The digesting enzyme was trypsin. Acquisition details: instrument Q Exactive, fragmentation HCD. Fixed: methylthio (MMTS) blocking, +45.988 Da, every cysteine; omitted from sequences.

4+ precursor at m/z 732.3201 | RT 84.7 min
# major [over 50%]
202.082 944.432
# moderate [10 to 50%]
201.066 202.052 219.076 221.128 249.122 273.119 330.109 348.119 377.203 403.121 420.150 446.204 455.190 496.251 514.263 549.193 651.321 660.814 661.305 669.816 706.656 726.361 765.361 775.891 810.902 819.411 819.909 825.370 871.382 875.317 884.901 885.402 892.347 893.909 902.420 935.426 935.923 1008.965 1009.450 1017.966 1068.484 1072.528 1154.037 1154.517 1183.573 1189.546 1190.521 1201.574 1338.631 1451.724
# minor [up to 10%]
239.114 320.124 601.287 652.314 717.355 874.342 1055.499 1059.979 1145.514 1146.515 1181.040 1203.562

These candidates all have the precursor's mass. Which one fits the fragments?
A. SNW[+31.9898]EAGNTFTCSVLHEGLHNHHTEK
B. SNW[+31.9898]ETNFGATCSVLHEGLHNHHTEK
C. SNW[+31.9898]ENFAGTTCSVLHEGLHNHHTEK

SNW[+31.9898]EAGNTFTCSVLHEGLHNHHTEK (A). b and y ions with a match: 24 for A, 20 for B and 20 for C.

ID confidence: 90%
What each peak is: y(3)+ = 377.203, y(4)+ = 514.263, y(5)+ = 651.321, y(6)+ = 765.361, y(7)+ = 902.420, y(9)+ = 1072.528, y(10)+ = 1201.574, y(10)++ = 601.287, y(11)+ = 1338.631, y(11)++ = 669.816, y(12)+ = 1451.724, y(12)++ = 726.361, y(13)++ = 775.891, y(14)++ = 819.411, y(15)++ = 893.909, y(16)++ = 944.432, y(17)++ = 1017.966, y(18)++ = 1068.484, y(20)++ = 1154.037, y(21)++ = 1189.546, b(2)+ = 202.082, b(3)+ = 420.150, b(4)+ = 549.193, b(8)+ = 892.347, y(4)-H2O+ = 496.251, y(4)-NH3++ = 249.122, y(7)-NH3+ = 885.402, y(9)-NH3+ = 1055.499, y(10)-H2O+ = 1183.573, y(11)-H2O++ = 660.814, y(11)-NH3++ = 661.305, y(12)-H2O++ = 717.355, y(14)-NH3++ = 810.902, y(15)-H2O++ = 884.901, y(16)-H2O++ = 935.426, y(16)-NH3++ = 935.923, y(17)-H2O++ = 1008.965, y(17)-NH3++ = 1009.450, y(18)-NH3++ = 1059.979, y(20)-NH3++ = 1145.514, y(21)-NH3++ = 1181.040, b(3)-NH3+ = 403.121, b(8)-H2O+ = 874.342, b(8)-NH3+ = 875.317, HT internal = 239.114, GNT internal = 273.119, W[+31.9898]E-CO internal = 320.124, W[+31.9898]E-H2O internal = 330.109, W[+31.9898]E internal = 348.119, y(14)++ M+1 = 819.909